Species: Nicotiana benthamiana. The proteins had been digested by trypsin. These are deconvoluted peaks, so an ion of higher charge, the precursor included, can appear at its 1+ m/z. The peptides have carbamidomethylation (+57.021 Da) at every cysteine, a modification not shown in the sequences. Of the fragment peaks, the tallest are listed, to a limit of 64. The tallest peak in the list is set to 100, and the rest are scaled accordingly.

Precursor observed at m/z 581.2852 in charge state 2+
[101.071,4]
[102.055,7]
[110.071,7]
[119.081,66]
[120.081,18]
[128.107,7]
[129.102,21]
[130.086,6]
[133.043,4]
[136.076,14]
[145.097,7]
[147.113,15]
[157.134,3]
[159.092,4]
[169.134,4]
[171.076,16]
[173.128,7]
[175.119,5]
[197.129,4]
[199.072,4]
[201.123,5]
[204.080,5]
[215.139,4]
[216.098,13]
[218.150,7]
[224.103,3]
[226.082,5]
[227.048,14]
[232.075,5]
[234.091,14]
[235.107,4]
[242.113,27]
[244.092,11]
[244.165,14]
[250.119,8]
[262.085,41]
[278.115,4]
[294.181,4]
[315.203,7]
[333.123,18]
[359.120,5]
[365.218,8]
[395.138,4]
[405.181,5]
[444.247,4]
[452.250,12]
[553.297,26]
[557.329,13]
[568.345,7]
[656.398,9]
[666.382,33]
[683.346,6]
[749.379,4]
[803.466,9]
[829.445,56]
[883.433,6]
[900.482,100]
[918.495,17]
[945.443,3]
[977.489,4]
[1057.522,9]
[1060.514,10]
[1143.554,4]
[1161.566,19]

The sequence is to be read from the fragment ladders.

Given a precursor m/z of 581.2852 and a charge of 2+, the neutral mass equals 1160.556 Da.

y series, C-terminal end first, starting from the mass of water plus a proton (19.018):
y1 147.113: +128.095 = K
y2 218.150: +71.037 = A
y3 365.218: +147.068 = F
y4 452.250: +87.032 = S
y5 553.297: +101.047 = T
y6 666.382: +113.085 = L/I
y7 829.445: +163.063 = Y
y8 900.482: +71.037 = A
y9 1060.514: +160.032 = C(+57.02)
The last y ion falls 101.05 short of MH+, which corresponds to T

b fragments, read from the N-terminus, starting with one proton (1.007):
b2 262.085: +261.078 = a gap consistent with C(+57.02) + T, or M(+15.99) + N
b3 333.123: +71.038 = A

So the match is TCAYLTSFAK, and its mass works out to 1160.554 Da. These steps cannot tell L from I.

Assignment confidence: very strong, 99%
Matched peaks: 147.113 -> y1, 218.150 -> y2, 365.218 -> y3, 452.250 -> y4, 553.297 -> y5, 666.382 -> y6, 829.445 -> y7, 900.482 -> y8, 1060.514 -> y9, 262.085 -> b2, 333.123 -> b3, 129.102 -> y1-H2O, 130.086 -> y1-NH3, 201.123 -> y2-NH3, 234.091 -> a2, 1161.566 -> precursor, 197.129 -> int(LT-H2O), 204.080 -> int(CA-CO), 215.139 -> int(LT), 232.075 -> int(CA), 235.107 -> int(AY), 395.138 -> int(CAY), 120.081 -> F immonium, 133.043 -> C(cam) immonium, 136.076 -> Y immonium